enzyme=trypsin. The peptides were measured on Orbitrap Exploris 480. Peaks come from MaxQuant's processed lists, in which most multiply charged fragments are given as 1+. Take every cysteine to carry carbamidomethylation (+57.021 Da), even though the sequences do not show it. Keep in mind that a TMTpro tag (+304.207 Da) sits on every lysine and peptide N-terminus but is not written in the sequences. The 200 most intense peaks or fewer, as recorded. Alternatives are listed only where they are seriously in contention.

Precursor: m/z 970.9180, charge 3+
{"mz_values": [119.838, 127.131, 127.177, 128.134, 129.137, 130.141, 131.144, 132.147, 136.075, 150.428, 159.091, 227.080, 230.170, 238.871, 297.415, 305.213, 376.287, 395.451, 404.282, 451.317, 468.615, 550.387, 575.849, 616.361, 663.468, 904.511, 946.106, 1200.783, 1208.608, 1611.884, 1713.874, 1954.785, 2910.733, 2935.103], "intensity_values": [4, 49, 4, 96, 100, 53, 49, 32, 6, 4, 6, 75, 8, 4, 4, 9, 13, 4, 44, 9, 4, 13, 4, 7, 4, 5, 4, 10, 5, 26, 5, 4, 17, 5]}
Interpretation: VPDIGDYKDVPVIEVLVK [high, 90%]
Elemental formula: C117[13C]21H227N23[15N]6O37; Calculated mass: 2909.7299 Da; Error: +0.8 ppm; Explained intensity: 79%; Backbone bonds with an ion: 8 of 17; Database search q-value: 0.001; Order taken from the database: P2-D3, I4-D9, V12-V15
Peak assignments: reporter ion (127.131); reporter ion (128.134); reporter ion (129.137); reporter ion (130.141); reporter ion (131.144); reporter ion (132.147); immonium Y (136.075); tag ion (305.213); a1 (376.287); b1 (404.282); y1 (451.317); y2 (550.387); b3 (616.361); y3 (663.468); b11++ (904.511); y8 (1200.783); b9 (1611.884); p (2910.733)